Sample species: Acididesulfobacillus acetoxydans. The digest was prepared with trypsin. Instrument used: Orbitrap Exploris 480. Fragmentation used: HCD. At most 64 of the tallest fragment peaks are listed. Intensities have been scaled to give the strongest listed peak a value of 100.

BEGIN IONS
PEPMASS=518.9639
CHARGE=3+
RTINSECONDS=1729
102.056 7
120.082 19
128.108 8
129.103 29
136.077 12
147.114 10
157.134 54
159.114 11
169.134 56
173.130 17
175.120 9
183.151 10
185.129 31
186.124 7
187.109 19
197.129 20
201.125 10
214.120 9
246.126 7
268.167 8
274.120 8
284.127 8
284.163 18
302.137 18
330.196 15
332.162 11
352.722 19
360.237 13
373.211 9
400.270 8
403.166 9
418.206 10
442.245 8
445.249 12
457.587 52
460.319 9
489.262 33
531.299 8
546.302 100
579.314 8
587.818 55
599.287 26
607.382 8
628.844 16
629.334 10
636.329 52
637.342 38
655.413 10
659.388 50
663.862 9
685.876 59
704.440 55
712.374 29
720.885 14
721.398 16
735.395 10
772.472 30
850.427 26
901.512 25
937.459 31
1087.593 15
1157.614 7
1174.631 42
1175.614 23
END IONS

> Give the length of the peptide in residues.
Residues: 14.

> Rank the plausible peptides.
IAPVSWELLGEGRK
Probability: 0.99

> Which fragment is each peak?
102.056 [imm E]; 129.103 [y1-H2O]; 147.114 [y1]; 157.134 [a2]; 159.114 [internal VS-CO]; 169.134 [internal PV-CO]; 185.129 [b2]; 187.109 [internal VS]; 197.129 [internal PV]; 246.126 [internal SW-CO]; 268.167 [internal APV]; 274.120 [internal SW]; 284.163 [internal PVS]; 330.196 [y6^2]; 360.237 [y3]; 403.166 [internal SWE]; 457.587 [y12^3]; 546.302 [y5]; 587.818 [y10^2]; 599.287 [internal PVSWE]; 628.844 [y11-NH3^2]; 659.388 [y6]; 685.876 [y12^2]; 712.374 [internal PVSWEL]; 721.398 [y13^2]; 772.472 [y7]; 901.512 [y8]; 1087.593 [y9]; 1157.614 [y10-NH3]; 1174.631 [y10]